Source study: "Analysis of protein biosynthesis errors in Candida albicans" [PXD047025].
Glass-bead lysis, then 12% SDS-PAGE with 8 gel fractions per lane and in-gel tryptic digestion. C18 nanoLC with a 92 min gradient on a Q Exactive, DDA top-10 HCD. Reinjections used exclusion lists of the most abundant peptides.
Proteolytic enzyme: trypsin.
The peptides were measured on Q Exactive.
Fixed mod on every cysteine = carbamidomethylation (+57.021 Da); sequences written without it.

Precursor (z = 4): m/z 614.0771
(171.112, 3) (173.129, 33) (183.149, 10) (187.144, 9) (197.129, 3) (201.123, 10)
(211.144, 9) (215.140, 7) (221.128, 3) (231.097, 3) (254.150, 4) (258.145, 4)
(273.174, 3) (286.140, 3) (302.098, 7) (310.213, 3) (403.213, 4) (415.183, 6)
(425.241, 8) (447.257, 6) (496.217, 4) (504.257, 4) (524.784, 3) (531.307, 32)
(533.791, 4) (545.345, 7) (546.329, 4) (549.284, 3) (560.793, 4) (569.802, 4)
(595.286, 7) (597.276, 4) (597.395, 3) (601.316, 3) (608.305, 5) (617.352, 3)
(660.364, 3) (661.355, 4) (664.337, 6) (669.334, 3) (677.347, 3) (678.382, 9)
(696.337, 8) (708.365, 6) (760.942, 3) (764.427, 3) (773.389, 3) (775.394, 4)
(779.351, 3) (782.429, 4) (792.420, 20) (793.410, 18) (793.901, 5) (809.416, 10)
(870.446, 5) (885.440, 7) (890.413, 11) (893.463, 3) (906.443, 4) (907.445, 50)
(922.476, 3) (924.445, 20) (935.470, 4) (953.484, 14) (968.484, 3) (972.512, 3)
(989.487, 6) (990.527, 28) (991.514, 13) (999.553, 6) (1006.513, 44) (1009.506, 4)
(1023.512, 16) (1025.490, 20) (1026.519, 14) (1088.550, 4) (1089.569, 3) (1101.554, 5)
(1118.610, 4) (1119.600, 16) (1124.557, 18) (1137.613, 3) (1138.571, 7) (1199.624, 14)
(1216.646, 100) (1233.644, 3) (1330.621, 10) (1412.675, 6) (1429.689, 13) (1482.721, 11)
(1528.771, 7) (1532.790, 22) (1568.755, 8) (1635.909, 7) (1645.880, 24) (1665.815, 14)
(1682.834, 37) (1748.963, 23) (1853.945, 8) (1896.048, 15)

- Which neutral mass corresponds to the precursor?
  The calculation (m/z − 1.00728) × 4 returns 2452.279 Da.

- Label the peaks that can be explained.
  531.31 [y4], 678.38 [y5 +F], 792.42 [y6 +N], 907.45 [y7 +D], 1006.51 [y8 +V], 1119.60 [y9 +L], 1216.65 [y10 +P], 215.14 [b2 +IT], 809.42 [b7], 1138.57 [b10 +LTD], 569.80 [b10 2+], 661.36 [y5-NH3], 775.39 [y6-NH3], 890.41 [y7-NH3], 989.49 [y8-NH3], 1199.62 [y10-NH3], 197.13 [b2-H2O], 560.79 [b10-H2O 2+], 953.48 [b17-NH3 2+], 187.14 [a2], 310.21 [int VPL], 425.24 [int DVPL], 496.22 [int TEQH]

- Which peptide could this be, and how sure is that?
  ITTEQHVLTDVPLVDNFPMRK
Match confidence: near certain

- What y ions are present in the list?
  y4, y5, y6, y7, y8, y9 and y10.

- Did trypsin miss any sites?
  Number missed: 1, directly after R20.